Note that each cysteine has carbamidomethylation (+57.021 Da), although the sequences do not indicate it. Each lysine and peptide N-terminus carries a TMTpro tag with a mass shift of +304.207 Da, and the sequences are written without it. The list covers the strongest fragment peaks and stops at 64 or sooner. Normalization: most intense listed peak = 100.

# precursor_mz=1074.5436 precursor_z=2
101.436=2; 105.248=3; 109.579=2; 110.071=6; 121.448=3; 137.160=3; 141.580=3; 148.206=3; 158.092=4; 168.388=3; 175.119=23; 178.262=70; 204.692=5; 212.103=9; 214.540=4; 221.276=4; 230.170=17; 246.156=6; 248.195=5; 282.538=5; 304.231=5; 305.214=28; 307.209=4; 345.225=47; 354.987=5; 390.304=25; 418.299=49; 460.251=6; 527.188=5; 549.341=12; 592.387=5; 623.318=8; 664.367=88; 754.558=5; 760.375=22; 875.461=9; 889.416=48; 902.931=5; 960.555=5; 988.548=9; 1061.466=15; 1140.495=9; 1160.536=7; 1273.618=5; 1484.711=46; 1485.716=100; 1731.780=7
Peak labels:
* 110.071 = imm. H
* 158.092 = y1-NH3
* 175.119 = y1
* 212.103 = internal PN
* 246.156 = y2
* 305.214 = whole tag
* 345.225 = y3
* 390.304 = a1
* 418.299 = b1
* 460.251 = y4
* 549.341 = b2
* 623.318 = y5
* 664.367 = b3
* 760.375 = y6
* 875.461 = b5
* 889.416 = y7
* 960.555 = a6
* 988.548 = b6
* 1061.466 = y9
* 1160.536 = y10
* 1273.618 = y11
* 1484.711 = y13
Candidate sequences:
* IMDPNIVGN(+0.98)EHYDVAR: high, 99%
Modifications: deamidation on N9
Chemical formula: C87[13C]7H147N23[15N]2O30S
Error: +3.9 ppm
Share of listed intensity explained: 63%
Cleavages seen: 13 of 15
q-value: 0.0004
From protein: ATP synthase F(1) complex catalytic subunit beta, mitochondrial (Atp5f1b, P56480)
Residues: 407-422
Species: Mus musculus
Neutral mass: 2147.073 Da
Order taken from the database: P4-N5, G8-N9

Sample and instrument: Derived from Mus musculus. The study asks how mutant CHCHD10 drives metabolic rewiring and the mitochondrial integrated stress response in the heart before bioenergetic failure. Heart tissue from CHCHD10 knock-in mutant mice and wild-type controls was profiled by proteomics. Sample conditions: material: heart. Proteins were cut into peptides with trypsin. Measured on Orbitrap Fusion Lumos (HCD).